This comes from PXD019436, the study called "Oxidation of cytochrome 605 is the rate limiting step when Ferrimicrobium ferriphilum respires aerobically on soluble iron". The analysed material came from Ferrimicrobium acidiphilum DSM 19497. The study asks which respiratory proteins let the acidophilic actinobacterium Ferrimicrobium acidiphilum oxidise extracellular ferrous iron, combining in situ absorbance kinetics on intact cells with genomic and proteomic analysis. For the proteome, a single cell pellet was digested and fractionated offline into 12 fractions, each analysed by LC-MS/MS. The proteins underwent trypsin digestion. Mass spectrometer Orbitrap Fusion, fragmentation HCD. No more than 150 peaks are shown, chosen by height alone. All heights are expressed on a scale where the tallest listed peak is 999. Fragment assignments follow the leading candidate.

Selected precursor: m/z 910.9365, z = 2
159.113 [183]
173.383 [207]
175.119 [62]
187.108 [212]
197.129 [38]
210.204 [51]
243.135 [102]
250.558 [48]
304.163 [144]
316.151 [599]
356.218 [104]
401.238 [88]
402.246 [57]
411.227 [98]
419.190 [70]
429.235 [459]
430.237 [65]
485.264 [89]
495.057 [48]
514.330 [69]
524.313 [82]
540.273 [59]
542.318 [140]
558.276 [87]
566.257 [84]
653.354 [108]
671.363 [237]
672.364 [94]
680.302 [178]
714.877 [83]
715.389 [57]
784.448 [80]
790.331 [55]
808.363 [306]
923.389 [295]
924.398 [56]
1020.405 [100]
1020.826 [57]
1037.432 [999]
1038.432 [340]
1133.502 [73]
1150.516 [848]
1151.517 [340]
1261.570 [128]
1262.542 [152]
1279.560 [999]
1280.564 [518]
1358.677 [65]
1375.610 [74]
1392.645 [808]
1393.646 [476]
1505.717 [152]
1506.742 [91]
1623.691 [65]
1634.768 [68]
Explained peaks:
- y1, 175.119
- y2, 304.163
- y3, 419.190
- y4, 566.257
- y5, 680.302
- y6, 808.363
- y7, 923.389
- y8, 1037.432
- y9, 1150.516
- y10, 1279.560
- y11, 1392.645
- y12, 1505.717
- y13, 1634.768
- b2, 187.108
- b3, 316.151
- b4, 429.235
- b5, 542.318
- b6, 671.363
- b7, 784.448
- y8-NH3, 1020.405
- y10-NH3, 1262.542
- y11-NH3, 1375.610
- b4-H2O, 411.227
- b5-H2O, 524.313
- b6-H2O, 653.354
- a2, 159.113
- a4, 401.238
- internal EI, 243.135
- internal EIL, 356.218
- internal EILE, 485.264
- b4 13C, 430.237
- b6 13C, 672.364
- y7 13C, 924.398
- y8 13C, 1038.432
- y9 13C, 1151.517
- y10 13C, 1280.564
- y11 13C, 1393.646
Top hit: SVEILELNDQNFDER
Conf.: 99%
Also possible: none
Monoisotopic mass: 1819.8588 Da; Explained intensity: 88%; Backbone bonds with an ion: 13 of 14; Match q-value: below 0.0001; Source protein: Thioredoxin (trxA2, A0A0D8FT52); Taxon: Ferrimicrobium acidiphilum; Neutral mass: 1819.858 Da; Residues the ladder does not order: S1-V2